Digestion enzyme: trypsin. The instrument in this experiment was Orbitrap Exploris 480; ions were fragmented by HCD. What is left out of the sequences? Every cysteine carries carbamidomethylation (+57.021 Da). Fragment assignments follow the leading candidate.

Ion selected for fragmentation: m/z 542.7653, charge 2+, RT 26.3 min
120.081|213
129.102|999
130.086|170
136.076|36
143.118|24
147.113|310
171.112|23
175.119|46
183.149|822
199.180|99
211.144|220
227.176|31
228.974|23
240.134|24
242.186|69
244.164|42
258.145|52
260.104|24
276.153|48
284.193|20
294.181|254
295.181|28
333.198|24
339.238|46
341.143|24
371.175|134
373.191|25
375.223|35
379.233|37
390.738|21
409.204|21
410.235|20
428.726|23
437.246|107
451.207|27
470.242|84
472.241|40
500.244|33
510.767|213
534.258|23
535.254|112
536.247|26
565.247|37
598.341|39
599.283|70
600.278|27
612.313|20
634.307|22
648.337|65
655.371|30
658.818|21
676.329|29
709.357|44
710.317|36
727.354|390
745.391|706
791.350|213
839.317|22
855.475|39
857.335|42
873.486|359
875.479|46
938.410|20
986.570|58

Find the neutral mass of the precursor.
First m/z − 1.00728, then × 2: 1083.516 Da.

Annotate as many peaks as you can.
147.113,y1 +K
294.181,y2 +F
409.204,y3 +D
634.307,y6 +PGA
451.207,b3 +RM[+15.9949]F
676.329,b6 +PGA
791.350,b7 +D
938.410,b8 +F
129.102,y1-H2O
130.086,y1-NH3
276.153,a2
510.767,p-CH4SO++
534.258,p-NH3++
120.081,imm. F

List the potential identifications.
RM[+15.9949]FPGADFK
Confidence: firm

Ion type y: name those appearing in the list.
y1, y2, y3 and y6.

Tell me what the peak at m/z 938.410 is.
The peak at m/z 938.410 is assigned to b8, which represents the first 8 residues (RMFPGADF), charge 1+.